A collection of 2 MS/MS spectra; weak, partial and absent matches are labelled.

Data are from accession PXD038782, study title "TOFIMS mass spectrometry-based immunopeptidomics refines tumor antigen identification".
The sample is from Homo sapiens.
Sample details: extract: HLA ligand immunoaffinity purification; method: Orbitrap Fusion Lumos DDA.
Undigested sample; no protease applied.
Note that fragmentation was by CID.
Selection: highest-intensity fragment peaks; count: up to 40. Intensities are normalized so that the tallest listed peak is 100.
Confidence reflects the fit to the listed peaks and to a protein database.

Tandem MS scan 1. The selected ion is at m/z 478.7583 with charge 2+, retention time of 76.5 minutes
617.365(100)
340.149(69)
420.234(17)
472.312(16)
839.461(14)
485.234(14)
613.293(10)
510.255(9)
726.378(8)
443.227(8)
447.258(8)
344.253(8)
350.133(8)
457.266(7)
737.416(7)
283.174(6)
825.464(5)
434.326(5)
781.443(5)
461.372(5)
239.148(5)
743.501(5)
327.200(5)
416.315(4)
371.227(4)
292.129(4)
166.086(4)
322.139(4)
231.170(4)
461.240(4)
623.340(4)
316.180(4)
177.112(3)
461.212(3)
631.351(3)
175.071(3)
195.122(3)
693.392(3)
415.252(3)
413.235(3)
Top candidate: AYVIGLSSF (likely, 65%); alternatively FSVLGLFSS (long shot, 20%); alternatively LGYLGLSFS (long shot, 10%)
Identified fragments, taking the likeliest candidate: 166.086 (y1); 175.071 (internal-SS); 322.139 (y3-H2O); 340.149 (y3); 371.227 (internal-IGLS); 447.258 (b4); 510.255 (y5); 617.365 (b6); 623.340 (y6)

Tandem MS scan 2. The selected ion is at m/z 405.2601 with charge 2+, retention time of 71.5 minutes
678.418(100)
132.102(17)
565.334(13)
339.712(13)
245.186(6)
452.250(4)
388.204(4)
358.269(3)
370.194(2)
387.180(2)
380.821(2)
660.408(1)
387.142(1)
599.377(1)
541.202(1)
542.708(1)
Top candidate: PLSPGLLL (toss-up, 60%); alternatively IPPGSILL (long shot, 10%); alternatively IPPGSILI (long shot, 10%); alternatively anything else (long shot, 20%)
Identified fragments, taking the likeliest candidate: 132.102 (y1); 245.186 (y2); 358.269 (y3); 452.250 (b5); 565.334 (b6); 599.377 (y6); 660.408 (b7-H2O); 678.418 (b7)